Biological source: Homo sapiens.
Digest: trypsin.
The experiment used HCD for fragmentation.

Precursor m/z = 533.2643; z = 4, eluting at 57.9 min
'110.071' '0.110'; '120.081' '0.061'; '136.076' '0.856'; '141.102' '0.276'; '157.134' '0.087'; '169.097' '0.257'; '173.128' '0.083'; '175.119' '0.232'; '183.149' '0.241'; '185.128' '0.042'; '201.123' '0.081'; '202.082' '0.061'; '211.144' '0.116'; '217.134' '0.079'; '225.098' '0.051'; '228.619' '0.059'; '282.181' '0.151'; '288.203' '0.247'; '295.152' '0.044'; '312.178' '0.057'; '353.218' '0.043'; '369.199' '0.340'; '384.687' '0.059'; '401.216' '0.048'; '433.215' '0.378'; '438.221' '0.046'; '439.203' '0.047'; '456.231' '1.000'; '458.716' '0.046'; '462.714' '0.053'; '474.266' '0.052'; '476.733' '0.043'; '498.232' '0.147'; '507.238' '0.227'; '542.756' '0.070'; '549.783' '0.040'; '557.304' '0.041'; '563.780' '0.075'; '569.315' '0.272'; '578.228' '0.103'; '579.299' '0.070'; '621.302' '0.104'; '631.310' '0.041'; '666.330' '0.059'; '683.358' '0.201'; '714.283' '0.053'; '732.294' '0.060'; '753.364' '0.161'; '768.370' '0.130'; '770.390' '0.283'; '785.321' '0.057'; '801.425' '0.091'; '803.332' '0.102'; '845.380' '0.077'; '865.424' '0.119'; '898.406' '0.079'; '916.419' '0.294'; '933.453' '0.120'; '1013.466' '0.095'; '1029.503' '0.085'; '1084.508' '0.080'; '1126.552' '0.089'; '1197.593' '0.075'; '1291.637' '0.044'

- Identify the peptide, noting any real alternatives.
  APLASFN(deam)HSSALYSNLSGHR (firm, 99%)

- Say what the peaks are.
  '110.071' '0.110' immonium H; '120.081' '0.061' immonium F; '136.076' '0.856' immonium Y; '141.102' '0.276' a2; '157.134' '0.087' LA-CO internal; '169.097' '0.257' b2; '173.128' '0.083' LS-CO internal; '175.119' '0.232' y1; '183.149' '0.241' PL-CO internal; '185.128' '0.042' LA internal; '201.123' '0.081' LS internal; '202.082' '0.061' SN internal; '211.144' '0.116' PL internal; '217.134' '0.079' ?; '225.098' '0.051' HS internal; '228.619' '0.059' y4^2; '282.181' '0.151' b3; '288.203' '0.247' ?; '295.152' '0.044' y2-NH3; '312.178' '0.057' y2; '353.218' '0.043' b4; '369.199' '0.340' y3; '384.687' '0.059' ?; '401.216' '0.048' ?; '433.215' '0.378' ?; '438.221' '0.046' y4-H2O; '439.203' '0.047' y4-NH3; '456.231' '1.000' y4; '458.716' '0.046' y8-NH3^2; '462.714' '0.053' ?; '474.266' '0.052' ?; '476.733' '0.043' ?; '498.232' '0.147' b10-H2O^2; '507.238' '0.227' b10^2; '542.756' '0.070' b11^2; '549.783' '0.040' ?; '557.304' '0.041' ?; '563.780' '0.075' ?; '569.315' '0.272' y5; '578.228' '0.103' ?; '579.299' '0.070' ?; '621.302' '0.104' ?; '631.310' '0.041' PLASFN(deam) internal; '666.330' '0.059' y6-NH3; '683.358' '0.201' y6; '714.283' '0.053' ?; '732.294' '0.060' ?; '753.364' '0.161' y7-NH3; '768.370' '0.130' ?; '770.390' '0.283' y7; '785.321' '0.057' ?; '801.425' '0.091' ?; '803.332' '0.102' ?; '845.380' '0.077' ?; '865.424' '0.119' ?; '898.406' '0.079' ?; '916.419' '0.294' y8-NH3; '933.453' '0.120' y8; '1013.466' '0.095' b10; '1029.503' '0.085' y9-NH3; '1084.508' '0.080' b11; '1126.552' '0.089' ?; '1197.593' '0.075' b12; '1291.637' '0.044' y12